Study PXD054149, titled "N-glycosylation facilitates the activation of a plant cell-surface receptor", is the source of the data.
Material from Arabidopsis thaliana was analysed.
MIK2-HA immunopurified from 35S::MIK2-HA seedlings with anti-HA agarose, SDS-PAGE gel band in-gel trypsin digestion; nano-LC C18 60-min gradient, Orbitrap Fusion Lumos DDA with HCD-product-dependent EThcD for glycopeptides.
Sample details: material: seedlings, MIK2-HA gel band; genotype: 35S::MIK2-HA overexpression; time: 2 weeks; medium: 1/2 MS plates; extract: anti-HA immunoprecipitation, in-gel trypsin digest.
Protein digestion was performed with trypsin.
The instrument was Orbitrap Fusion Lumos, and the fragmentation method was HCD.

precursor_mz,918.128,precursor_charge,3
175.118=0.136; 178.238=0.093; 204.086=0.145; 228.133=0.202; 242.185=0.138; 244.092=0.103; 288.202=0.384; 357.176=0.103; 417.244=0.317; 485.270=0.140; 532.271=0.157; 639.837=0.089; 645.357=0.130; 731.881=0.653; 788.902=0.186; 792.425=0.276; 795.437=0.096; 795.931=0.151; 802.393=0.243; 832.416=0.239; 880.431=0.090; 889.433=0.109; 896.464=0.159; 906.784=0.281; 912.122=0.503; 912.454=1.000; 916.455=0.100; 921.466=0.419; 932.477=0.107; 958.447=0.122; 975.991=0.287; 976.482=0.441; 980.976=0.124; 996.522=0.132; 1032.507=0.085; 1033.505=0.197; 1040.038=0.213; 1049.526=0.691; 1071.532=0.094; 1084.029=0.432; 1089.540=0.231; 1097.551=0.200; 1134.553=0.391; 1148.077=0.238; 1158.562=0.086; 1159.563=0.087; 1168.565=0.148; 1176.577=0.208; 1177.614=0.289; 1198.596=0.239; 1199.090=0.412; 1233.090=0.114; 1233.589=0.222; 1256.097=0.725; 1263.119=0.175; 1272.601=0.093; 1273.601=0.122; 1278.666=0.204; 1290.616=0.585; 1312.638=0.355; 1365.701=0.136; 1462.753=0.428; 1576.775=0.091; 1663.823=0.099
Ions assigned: {"175.118": "y1", "288.202": "y2", "417.244": "y3", "532.271": "y4", "645.357": "y5", "792.425": "y6", "921.466": "y7", "1049.526": "y8", "1177.614": "y9", "1278.666": "y10", "639.837": "y10++", "1365.701": "y11", "1462.753": "y12", "731.881": "y12++", "788.902": "y13++", "1663.823": "y14", "832.416": "y14++", "932.477": "y16++", "975.991": "y17++", "1033.505": "y18++", "1084.029": "y19++", "1134.553": "y20++", "1256.097": "y22++", "1312.638": "y23++", "242.185": "b2", "485.270": "b4", "802.393": "b7", "889.433": "b8", "1089.540": "b10", "1176.577": "b11", "1290.616": "b12", "916.455": "b17++", "980.976": "b18++", "1168.565": "b21++", "1233.090": "b22++", "1032.507": "y8-NH3", "958.447": "b9-H2O", "1071.532": "b10-H2O", "1158.562": "b11-H2O", "1272.601": "b12-H2O", "1273.601": "b12-NH3", "912.122": "precursor-H2O+++", "912.454": "precursor-NH3+++", "228.133": "int LN", "244.092": "int NE", "357.176": "int LNE", "1159.563": "b11-H2O 13C", "1233.589": "b22++ 13C"}
Candidate sequences:
1. KLNETTDSSISNPSTKQEFLN(+0.98)EIR: very strong, 99%
Theoretical neutral mass: 2751.3563 Da
Cleavages seen: 21 of 23
Order not shown by the fragments: N3-E4, S9-I10